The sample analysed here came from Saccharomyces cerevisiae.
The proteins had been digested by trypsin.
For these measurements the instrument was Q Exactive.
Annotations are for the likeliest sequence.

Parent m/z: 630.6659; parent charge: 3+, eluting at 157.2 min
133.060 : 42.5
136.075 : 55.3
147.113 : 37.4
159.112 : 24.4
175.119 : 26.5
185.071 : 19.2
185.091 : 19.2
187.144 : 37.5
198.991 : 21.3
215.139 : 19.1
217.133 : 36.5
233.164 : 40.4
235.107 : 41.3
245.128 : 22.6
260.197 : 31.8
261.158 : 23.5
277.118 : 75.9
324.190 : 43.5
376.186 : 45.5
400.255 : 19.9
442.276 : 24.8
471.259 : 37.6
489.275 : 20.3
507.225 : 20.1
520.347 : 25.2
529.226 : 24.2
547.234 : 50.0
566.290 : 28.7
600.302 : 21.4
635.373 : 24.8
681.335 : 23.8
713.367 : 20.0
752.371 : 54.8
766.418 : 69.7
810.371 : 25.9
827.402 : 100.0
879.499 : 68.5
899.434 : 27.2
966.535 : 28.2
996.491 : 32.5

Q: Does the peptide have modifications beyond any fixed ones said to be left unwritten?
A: No, none.

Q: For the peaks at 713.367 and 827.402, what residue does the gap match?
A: A gap of 114.035 fits asparagine (N), residue mass 114.043.

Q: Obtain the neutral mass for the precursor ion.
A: The m/z less the proton mass (1.00728), all multiplied by 3, is 1888.976 Da.

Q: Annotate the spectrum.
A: 147.113 (y1); 260.197 (y2); 187.144 (y3++); 520.347 (y4); 635.373 (y5); 766.418 (y6); 879.499 (y7); 966.535 (y8); 261.158 (b2); 713.367 (b6); 827.402 (b7); 810.371 (b7-NH3); 233.164 (a2); 376.186 (DFL internal); 507.225 (LMDF internal)

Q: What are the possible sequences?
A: FLTHVDNPSLMDFLLK
Assignment confidence: 99%
Lower-ranked matches: none found

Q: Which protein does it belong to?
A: SIT4-associating protein SAP190 (SAP190, P36123), residues 291 to 306.